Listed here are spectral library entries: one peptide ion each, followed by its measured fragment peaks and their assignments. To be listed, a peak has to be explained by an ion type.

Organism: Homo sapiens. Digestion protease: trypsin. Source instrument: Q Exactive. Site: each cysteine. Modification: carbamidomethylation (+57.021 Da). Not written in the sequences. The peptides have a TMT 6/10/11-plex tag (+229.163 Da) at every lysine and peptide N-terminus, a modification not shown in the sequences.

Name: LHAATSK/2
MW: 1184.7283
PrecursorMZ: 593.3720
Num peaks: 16
110.071 30 imm. H
209.103 10 int. HA
230.170 100 tag ion
280.140 4 int. HAA
315.259 21 a1
343.254 23 b1
376.276 11 y1
452.318 8 a2
463.308 7 y2
480.314 14 b2
551.351 9 b3
564.356 5 y3
622.390 4 b4
635.393 9 y4
706.429 10 y5
843.491 4 y6
Estimated probability: 99%

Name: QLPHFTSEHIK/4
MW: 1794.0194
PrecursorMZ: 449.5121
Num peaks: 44
110.071 100 imm. H
120.081 22 imm. F
189.087 2 int. TS
199.072 2 int. SE-H2O
207.124 6 int. PH-CO
217.082 2 int. SE
223.155 6 int. HI-CO
230.170 33 tag ion
231.113 3 int. FT-H2O
235.119 8 int. PH
249.098 3 int. EH-H2O
249.124 2 int. FT
251.151 2 int. HI
257.140 4 int. HF-CO
267.109 3 int. EH
285.134 4 int. HF
318.145 3 int. FTS-H2O
330.234 11 a1
336.130 2 int. SEH-H2O
336.153 1 int. FTS
354.141 2 int. SEH
358.229 53 b1
376.276 63 y1
421.750 2 y5++
443.318 9 a2
455.189 2 int. TSEH
471.313 66 b2
472.276 2 y6++
489.359 40 y2
545.806 1 y7++
568.365 7 b3
626.419 16 y3
677.429 28 a4
699.308 1 int. PHFTSE
705.424 39 b4
824.498 6 a5
842.492 2 y5
852.492 7 b5
935.530 5 b6-H2O
943.540 4 y6
953.539 7 b6
1022.562 5 b7-H2O
1040.572 3 b7
1151.602 3 b8-H2O
Estimated probability: 99%

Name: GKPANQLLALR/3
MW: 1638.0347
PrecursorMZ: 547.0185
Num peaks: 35
101.071 6 imm. Q
112.087 7 imm. R-NH3
158.092 16 y1-NH3
175.119 67 y1
230.170 100 tag ion
259.197 4 a1
271.176 7 y2-NH3
283.140 11 int. PAN
287.191 12 b1
342.213 8 y3-NH3
355.234 4 int. QLL
356.191 5 int. NQL
359.240 8 y3
411.199 14 int. PANQ
518.813 4 b6-H2O++
524.282 11 int. PANQL
585.407 9 y5
616.454 31 a2
644.449 31 b2
696.437 4 y6-NH3
713.465 6 y6
784.543 11 a4
810.480 3 y7-NH3
812.539 14 b4
827.511 10 y7
898.545 8 y8
898.588 14 a5
926.583 58 b5
978.575 5 y9-NH3
995.599 41 y9
1026.646 58 a6
1054.642 83 b6
1139.731 17 a7
1167.725 30 b7
1280.810 9 b8
Estimated probability: 99%

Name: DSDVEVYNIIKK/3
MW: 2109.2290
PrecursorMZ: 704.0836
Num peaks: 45
102.055 5 imm. E
136.076 26 imm. Y
200.140 2 int. NI-CO
228.134 2 int. NI
229.119 7 int. VE
230.170 84 tag ion
278.114 10 int. YN
344.146 3 int. DVE
345.197 22 b1
376.276 38 y1
377.182 4 int. VYN
391.198 3 int. YNI
404.235 6 a2
431.177 4 int. SDVE
432.230 8 b2
471.349 3 int. IK
529.247 2 b3-H2O
547.257 79 b3
618.330 4 a4
646.325 34 b4
698.081 3 parent-H2O+++
698.476 2 int. NIIK
733.534 36 y2
747.373 12 a5
757.358 3 b5-H2O
775.368 100 b5
846.442 9 a6
846.618 35 y3
874.436 56 b6
959.703 19 y4
1009.508 5 a7
1037.499 23 b7
1056.717 3 y5-NH3
1073.745 20 y5
1123.546 5 a8
1151.543 30 b8
1236.637 3 a9
1236.807 26 y6
1264.628 12 b9
1335.877 11 y7
1377.712 6 b10
1464.916 8 y8
1563.989 5 y9
1734.969 7 b11
1766.043 3 y11
Estimated probability: 99%